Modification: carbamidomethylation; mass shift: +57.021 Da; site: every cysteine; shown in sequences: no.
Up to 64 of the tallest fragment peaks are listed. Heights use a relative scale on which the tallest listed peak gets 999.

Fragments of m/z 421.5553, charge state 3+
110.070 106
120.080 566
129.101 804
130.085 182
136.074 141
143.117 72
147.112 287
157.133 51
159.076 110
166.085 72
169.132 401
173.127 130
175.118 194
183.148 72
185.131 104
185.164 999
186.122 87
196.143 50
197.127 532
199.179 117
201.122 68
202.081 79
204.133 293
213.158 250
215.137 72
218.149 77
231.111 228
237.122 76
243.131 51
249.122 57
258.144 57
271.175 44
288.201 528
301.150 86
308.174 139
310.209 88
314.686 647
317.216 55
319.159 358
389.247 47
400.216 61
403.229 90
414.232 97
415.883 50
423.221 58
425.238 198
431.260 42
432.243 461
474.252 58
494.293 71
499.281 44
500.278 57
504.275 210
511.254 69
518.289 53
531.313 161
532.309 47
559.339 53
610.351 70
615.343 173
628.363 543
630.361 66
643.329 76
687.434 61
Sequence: QLADKFHFEK - very likely, 90%
Modifications: none
Precursor mass error: -1.1 ppm
Explained intensity: 19%
Bond coverage: 3 of 9
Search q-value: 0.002
Precursor neutral mass: 1261.644 Da
Explained peaks:
ion	m/z
immonium H	110.070
immonium F	120.080
y1-H2O	129.101
y1-NH3	130.085
y1	147.112
y2-H2O	258.144
prec-NH3 3+	415.883
y3	423.221
y8 2+	511.254

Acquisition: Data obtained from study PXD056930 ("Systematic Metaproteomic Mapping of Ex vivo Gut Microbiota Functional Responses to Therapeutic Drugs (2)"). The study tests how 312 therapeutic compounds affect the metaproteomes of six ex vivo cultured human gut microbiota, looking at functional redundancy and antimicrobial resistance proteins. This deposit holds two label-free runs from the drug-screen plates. Experimental condition: organism: human gut metagenome; material: feces (ex vivo cultured gut microbiota). Enzyme: trypsin. MS/MS on Orbitrap Exploris 480, fragmentation by HCD.